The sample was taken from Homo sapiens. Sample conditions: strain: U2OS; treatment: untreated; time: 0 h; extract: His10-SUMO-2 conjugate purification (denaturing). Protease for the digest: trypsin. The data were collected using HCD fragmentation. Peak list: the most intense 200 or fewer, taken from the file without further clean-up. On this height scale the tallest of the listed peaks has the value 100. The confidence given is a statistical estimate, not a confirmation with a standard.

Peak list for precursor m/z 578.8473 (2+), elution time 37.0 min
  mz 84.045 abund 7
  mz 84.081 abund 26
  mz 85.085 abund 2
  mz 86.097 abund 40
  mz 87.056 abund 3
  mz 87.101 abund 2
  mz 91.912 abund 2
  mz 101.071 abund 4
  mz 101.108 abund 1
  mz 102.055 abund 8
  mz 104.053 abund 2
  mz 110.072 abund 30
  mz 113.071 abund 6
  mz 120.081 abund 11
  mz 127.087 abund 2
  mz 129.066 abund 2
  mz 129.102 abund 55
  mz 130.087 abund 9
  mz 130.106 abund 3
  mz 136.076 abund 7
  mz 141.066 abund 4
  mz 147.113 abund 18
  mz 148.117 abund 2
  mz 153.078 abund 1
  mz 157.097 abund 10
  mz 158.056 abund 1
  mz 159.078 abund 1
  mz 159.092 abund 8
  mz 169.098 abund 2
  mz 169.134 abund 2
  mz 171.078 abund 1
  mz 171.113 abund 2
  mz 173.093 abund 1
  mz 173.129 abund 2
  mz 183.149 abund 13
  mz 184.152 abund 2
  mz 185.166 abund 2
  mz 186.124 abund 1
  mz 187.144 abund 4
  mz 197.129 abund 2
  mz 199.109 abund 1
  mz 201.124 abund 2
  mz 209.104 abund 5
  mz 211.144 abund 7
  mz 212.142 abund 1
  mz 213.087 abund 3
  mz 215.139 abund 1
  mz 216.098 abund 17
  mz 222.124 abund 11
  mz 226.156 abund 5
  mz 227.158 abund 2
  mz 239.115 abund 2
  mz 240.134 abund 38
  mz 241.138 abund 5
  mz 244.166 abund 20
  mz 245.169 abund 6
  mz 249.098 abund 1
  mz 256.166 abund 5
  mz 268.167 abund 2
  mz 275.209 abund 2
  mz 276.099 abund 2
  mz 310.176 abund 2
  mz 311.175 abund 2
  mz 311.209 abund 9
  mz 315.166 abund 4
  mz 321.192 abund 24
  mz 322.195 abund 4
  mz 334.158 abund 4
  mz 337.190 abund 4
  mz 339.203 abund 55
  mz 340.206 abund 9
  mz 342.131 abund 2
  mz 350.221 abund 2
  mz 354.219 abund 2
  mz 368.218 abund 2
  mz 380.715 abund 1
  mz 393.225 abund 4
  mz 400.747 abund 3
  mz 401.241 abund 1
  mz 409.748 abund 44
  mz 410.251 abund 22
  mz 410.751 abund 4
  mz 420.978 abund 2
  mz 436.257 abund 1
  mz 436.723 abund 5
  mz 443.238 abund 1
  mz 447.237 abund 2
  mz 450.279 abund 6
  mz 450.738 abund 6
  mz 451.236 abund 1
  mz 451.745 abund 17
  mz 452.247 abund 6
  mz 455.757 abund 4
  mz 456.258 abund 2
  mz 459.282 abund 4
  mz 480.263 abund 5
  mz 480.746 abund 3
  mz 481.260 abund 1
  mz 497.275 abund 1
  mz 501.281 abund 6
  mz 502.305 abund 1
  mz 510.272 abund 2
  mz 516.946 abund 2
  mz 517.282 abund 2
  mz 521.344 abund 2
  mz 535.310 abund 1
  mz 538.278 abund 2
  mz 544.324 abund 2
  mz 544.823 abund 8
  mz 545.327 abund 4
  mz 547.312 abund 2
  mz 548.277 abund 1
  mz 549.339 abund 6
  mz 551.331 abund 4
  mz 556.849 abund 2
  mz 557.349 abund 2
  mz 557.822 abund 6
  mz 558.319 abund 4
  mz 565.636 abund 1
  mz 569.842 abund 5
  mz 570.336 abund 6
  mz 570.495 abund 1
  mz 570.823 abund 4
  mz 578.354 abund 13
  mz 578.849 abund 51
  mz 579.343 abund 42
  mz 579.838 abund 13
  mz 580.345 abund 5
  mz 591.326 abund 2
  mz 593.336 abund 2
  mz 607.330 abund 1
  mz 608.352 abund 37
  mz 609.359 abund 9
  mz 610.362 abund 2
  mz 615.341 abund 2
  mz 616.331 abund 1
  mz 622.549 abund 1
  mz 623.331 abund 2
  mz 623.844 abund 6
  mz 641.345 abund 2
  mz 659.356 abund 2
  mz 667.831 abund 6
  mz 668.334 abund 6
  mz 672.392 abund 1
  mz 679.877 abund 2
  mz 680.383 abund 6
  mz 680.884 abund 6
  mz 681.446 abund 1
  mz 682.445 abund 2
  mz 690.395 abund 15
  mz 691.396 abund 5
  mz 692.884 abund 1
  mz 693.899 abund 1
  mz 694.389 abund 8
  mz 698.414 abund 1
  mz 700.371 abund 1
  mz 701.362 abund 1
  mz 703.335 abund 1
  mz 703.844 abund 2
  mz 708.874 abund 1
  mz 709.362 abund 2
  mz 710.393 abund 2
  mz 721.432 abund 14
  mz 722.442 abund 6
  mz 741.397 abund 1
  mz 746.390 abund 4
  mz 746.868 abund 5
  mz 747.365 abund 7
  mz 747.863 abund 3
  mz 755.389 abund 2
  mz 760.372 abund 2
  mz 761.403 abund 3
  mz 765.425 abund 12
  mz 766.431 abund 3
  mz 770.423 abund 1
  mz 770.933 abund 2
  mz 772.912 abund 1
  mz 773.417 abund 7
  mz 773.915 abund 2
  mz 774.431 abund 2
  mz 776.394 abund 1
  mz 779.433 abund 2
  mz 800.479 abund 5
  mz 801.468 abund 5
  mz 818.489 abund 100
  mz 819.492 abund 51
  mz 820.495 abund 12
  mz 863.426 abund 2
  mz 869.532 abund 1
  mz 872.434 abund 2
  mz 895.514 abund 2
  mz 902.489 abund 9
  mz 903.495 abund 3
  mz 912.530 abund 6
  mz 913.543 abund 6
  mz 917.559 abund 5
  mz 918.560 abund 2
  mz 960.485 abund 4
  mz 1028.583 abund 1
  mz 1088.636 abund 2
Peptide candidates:
1. (-17.03)-QKVPLGTFRK [0.99]
Chemical formula: C54H89N15O13
Calculated mass: 1155.6764 Da
Error: +3.1 ppm
Intensity explained: 58%
Cleavages seen: 7 of 9
From protein: ATPase MORC2 (MORC2, Q9Y6X9)
Location: 543-552
Species: Homo sapiens
Order not fixed by the main ion series: Q1-K2, F8-R9
Assigned peaks:
818.489	y7
129.102	y1-18
339.203	b3
819.492	y7 isotope
578.849	precursor^2
409.748	y7^2
86.097	immonium L/I
240.134	b2
608.352	y5
84.081	immonium K-17
321.192	b3-18
410.251	y7^2 isotope
147.113	y1
721.432	y6
183.149	PL-28 internal
820.495	y7 2nd isotope
222.124	b2-18
120.081	immonium F
130.087	y1-17
609.359	y5 isotope
311.209	a3
340.206	b3 isotope
84.045	a1
211.144	PL internal
722.442	y6 isotope
450.279	y3
549.339	b5
570.336	precursor-17^2
569.842	precursor-18^2
801.468	y7-17
800.479	y7-18
917.559	y8
241.138	b2 isotope
551.331	y4
322.195	b3-18 isotope
141.066	GT-18 internal
459.282	y8^2
101.071	immonium Q
410.751	y7^2 2nd isotope
130.106	y1-18 isotope
400.747	y7-18^2
918.560	y8 isotope
197.129	VP internal
87.101	immonium L/I isotope
148.117	y1 isotope
521.344	a5
184.152	PL-28 internal isotope
268.167	PLG internal
171.113	LG internal
169.134	VP-28 internal
85.085	immonium K-17 isotope
591.326	y5-17
610.362	y5 2nd isotope
159.078	GT internal
436.257	b4
212.142	a2
497.275	b9-17^2
101.108	immonium K